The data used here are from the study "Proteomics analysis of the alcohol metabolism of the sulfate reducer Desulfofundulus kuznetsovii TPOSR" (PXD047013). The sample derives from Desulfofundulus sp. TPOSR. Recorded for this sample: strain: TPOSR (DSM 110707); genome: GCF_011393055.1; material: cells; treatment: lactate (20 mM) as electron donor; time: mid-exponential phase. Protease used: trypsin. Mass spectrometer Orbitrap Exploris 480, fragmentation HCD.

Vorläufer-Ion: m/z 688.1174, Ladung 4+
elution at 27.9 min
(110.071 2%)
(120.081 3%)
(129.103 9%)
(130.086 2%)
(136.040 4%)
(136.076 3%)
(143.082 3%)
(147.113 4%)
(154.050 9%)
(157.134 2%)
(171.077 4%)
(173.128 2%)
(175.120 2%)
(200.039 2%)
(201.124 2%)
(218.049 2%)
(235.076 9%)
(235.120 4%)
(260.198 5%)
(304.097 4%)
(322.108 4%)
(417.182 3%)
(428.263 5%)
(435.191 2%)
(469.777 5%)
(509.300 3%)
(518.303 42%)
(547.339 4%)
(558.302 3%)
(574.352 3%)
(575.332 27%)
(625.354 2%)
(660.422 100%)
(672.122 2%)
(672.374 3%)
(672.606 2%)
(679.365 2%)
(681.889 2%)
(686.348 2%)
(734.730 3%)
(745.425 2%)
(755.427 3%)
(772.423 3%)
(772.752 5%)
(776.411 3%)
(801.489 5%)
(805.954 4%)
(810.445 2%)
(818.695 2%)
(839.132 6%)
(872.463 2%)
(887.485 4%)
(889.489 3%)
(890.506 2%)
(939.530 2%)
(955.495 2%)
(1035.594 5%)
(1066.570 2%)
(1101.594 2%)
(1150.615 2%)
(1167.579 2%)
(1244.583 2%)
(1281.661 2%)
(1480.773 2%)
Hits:
  SM[Oxidation]SLLADNKYTFIVDPHANKVEIK (99%)
Calculated mass: 2748.4157 Da | Precursor mass error: +9.0 ppm | Bonds covered: 15 of 23
Marked peaks: Imm-H 110.071 | Imm-F 120.081 | y1-H2O 129.103 | y1-NH3 130.086 | Imm-Y 136.076 | y1 147.113 | b2-CH4SO 171.077 | b2 235.076 | y2 260.198 | b3-H2O 304.097 | b3 322.108 | b4-H2O 417.182 | b4 435.191 | y8++ 469.777 | y9-H2O++ 509.300 | y9++ 518.303 | y11++ 625.354 | y12++ 681.889 | y19+++ 734.730 | y13++ 755.427 | y20+++ 772.423 | y20+++ 13C 772.752 | y7 801.489 | y14++ 805.954 | y22+++ 839.132 | y15++ 887.485 | y9 1035.594 | y19++ 1101.594 | y10 1150.615